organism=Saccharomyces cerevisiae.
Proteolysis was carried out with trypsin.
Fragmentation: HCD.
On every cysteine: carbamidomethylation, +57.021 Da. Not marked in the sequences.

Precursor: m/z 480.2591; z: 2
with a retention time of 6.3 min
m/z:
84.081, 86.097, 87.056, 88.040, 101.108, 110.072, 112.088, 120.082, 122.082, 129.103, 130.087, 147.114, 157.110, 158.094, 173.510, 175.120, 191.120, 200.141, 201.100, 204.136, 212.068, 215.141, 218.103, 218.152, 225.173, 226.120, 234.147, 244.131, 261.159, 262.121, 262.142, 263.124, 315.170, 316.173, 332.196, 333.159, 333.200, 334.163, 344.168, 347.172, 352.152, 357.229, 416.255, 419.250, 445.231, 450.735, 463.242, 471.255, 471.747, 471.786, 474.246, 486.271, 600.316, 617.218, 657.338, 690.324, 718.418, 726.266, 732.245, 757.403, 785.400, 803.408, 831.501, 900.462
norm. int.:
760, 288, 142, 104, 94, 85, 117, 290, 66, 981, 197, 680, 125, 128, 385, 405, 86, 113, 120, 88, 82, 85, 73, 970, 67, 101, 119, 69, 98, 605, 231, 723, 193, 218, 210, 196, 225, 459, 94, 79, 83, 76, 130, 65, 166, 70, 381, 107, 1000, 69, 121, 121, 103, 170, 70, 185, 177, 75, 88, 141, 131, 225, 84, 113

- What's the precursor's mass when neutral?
  That works out to 958.504 Da: (m/z − 1.00728) × 2.

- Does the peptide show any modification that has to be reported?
  No modifications to list.

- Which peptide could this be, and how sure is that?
  1) RISENGQR (high)

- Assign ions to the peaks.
  - 471.747: precursor-NH3²⁺
- 175.120: y(1)
- 86.097: Imm-L/I
- 803.408: y(7)
- 690.324: y(6)
- 87.056: Imm-N
- 757.403: a(7)
- 785.400: b(7)
- 158.094: y(1)-NH3
- 157.110: y(1)-H2O
- 486.271: b(4)
- 474.246: y(4)
- 112.088: Imm-R-NH3
- 471.255: precursor-H2O²⁺
- 600.316: b(5)
- 357.229: b(3)
- 657.338: b(6)